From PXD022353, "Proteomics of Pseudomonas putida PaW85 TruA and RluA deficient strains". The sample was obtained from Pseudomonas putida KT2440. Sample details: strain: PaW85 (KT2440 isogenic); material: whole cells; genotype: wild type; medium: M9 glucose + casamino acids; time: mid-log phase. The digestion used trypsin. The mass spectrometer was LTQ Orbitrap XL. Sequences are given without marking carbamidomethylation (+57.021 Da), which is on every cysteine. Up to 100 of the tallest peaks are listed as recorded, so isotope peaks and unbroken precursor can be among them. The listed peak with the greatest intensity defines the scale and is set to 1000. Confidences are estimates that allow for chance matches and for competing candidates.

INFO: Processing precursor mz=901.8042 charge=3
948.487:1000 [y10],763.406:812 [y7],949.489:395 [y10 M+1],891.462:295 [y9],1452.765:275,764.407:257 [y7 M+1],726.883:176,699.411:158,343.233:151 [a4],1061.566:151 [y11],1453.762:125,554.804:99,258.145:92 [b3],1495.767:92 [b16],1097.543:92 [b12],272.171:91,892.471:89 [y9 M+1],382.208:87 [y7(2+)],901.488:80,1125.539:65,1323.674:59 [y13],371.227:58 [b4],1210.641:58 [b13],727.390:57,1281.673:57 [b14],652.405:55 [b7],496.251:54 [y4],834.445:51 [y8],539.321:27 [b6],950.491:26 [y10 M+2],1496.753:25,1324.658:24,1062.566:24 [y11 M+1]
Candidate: ISGLPALADDSGLAVDFLGGAPGIYSAR (likely, 75%); LSGLPALADDSGLAVDFLGGAPGIYSAR (unlikely, 25%)
These differ only by I and L, which have the same mass.
Measured neutral mass: 2702.391 Da